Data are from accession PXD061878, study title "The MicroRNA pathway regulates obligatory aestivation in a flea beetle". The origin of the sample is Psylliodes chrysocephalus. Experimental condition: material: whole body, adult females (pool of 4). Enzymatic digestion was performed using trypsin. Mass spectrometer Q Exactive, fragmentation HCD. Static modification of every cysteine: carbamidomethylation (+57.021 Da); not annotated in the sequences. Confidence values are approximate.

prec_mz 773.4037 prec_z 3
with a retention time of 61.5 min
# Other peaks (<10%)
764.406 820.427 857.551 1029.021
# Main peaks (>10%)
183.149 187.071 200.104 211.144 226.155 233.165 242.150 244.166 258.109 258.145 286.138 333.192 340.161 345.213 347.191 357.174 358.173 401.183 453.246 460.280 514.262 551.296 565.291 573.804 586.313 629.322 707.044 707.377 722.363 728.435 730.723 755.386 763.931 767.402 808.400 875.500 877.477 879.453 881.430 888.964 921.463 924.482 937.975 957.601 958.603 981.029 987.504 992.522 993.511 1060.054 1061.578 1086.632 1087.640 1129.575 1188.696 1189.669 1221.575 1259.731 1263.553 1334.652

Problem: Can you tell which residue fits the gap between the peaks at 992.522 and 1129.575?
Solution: Here the gap is 137.053, a match for histidine (H) with its residue mass of 137.059.

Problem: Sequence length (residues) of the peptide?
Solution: Peptide length = 22 residues.

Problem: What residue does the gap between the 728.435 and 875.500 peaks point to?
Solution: The spacing of 147.065 matches phenylalanine (F), whose residue mass is 147.068.

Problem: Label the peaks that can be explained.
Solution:
244.17  y2
345.21  y3
629.32  b13++
992.52  b11
924.48  y16++
1061.58  y9
875.50  y8
888.96  y15++
881.43  b17++
565.29  b12++
937.98  b18++
340.16  b5-H2O
981.03  y17++
728.44  y7
226.16  y2-H2O
707.38  y19+++ iso1
767.40  parent-H2O+++
730.72  y20+++
1060.05  y19++
722.36  b14++
987.50  b19++
358.17  b5
453.25  b6-H2O
1129.58  b12
586.31  y10-H2O++
707.04  y19+++
808.40  b9
200.10  b3
820.43  y14++
1029.02  b20-H2O++

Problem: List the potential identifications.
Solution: GAAGTIAHEIAHQWFGNLVTPK (0.99)
Apparently also in the isolation window: VGEATETALIVLAEK, charge 2, m/z 772.44; its peaks: b3 286.14, y3 347.19, y4 460.28, y9 957.60